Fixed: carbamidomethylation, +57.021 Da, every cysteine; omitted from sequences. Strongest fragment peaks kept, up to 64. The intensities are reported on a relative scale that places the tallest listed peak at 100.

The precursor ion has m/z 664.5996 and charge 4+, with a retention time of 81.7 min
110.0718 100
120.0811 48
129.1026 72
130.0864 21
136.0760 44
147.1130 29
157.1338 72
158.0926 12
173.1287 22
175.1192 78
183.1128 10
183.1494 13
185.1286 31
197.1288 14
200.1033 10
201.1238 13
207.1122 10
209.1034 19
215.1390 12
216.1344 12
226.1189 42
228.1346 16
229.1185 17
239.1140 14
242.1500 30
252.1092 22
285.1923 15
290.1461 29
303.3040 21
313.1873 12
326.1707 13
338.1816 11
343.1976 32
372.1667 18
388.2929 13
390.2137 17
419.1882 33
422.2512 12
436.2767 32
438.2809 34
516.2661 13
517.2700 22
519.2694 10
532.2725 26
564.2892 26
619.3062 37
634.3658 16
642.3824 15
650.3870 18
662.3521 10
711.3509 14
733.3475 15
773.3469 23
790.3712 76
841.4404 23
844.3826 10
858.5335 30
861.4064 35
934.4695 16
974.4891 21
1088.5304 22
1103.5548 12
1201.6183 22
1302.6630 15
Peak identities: 175.1192 = y1; 290.1461 = y2; 419.1882 = y3; 532.2725 = y4; 619.3062 = y5; 733.3475 = y6; 790.3712 = y7; 861.4064 = y8; 974.4891 = y9; 1088.5304 = y10; 1201.6183 = y11; 1302.6630 = y12; 185.1286 = b2; 242.1500 = b3; 313.1873 = b4; 634.3658 = b7; 1103.5548 = b12; 841.4404 = b17++; 158.0926 = y1-NH3; 773.3469 = y7-NH3; 844.3826 = y8-NH3; 157.1338 = a2; 285.1923 = a4; 173.1287 = int(SL-CO); 183.1128 = int(SL-H2O); 197.1288 = int(TI-H2O); 200.1033 = int(AGA); 201.1238 = int(SL); 209.1034 = int(AH); 215.1390 = int(TI); 228.1346 = int(IN); 239.1140 = int(HT); 252.1092 = int(HN); 110.0718 = imm(H)
Possible sequences: {"LAGALAHNPNSGLHTINLAGNSLEDR": "99%"}
Chemical formula: C112H183N37O38
Mass error: +6.3 ppm
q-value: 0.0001
Protein: F-actin-uncapping protein LRRC16A (Carmil1, Q6EDY6)
Measured neutral mass: 2654.369 Da
Residues the ladder does not order: L1-A2, L5-H7, N8-G12, L13-H14

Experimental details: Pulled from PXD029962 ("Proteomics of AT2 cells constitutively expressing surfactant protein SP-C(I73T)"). Sample origin: Mus musculus. Conditions of this sample: strain: C57BL/6J; material: isolated lung alveolar type 2 cells; genotype: Sftpc I73T knock-in (I73T/CreERT). The proteins underwent trypsin digestion. Instrument: Q Exactive HF, HCD.